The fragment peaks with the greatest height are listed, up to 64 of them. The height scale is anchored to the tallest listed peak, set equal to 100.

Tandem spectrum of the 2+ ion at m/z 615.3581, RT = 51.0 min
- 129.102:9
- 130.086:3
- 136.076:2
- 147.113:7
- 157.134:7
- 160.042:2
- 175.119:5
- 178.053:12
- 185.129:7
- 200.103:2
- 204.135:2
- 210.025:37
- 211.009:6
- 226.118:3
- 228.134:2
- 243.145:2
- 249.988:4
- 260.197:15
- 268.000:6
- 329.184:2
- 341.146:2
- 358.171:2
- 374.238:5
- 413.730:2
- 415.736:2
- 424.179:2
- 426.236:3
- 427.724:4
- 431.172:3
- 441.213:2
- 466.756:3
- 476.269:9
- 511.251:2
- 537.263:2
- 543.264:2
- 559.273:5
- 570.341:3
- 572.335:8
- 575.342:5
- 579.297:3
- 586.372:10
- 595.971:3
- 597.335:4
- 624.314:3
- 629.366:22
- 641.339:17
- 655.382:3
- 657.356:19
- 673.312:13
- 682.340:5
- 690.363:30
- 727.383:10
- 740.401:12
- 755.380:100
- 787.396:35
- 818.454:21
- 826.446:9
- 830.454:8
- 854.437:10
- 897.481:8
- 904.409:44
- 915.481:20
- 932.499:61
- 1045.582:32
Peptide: ALINKDVTDLK (confidence 99%)
Formula: C54H96N14O18
Explained intensity: 33%
Protein's organism: Chlamydomonas reinhardtii
Neutral mass: 1228.702 Da
Order not fixed by the main ion series: A1-L2, T8-D9
Annotated peaks:
y1-H2O	129.102
y1-NH3	130.086
y1	147.113
a2	157.134
b2	185.129
y2	260.197
int. NKD	358.171
y8 2+	466.756
y4	476.269
y5	575.342
b6	655.382
y6	690.363
y7	818.454
y8-NH3	915.481
y8	932.499
y9	1045.582

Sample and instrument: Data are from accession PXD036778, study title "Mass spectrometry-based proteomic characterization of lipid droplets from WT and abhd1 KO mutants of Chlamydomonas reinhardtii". Sample species: Chlamydomonas reinhardtii. Sample details: material: isolated lipid droplets; treatment: nitrogen starvation; genotype: abhd1-1 knockout. The sample was digested using trypsin. The mass spectrometer used for acquisition was Q Exactive HF.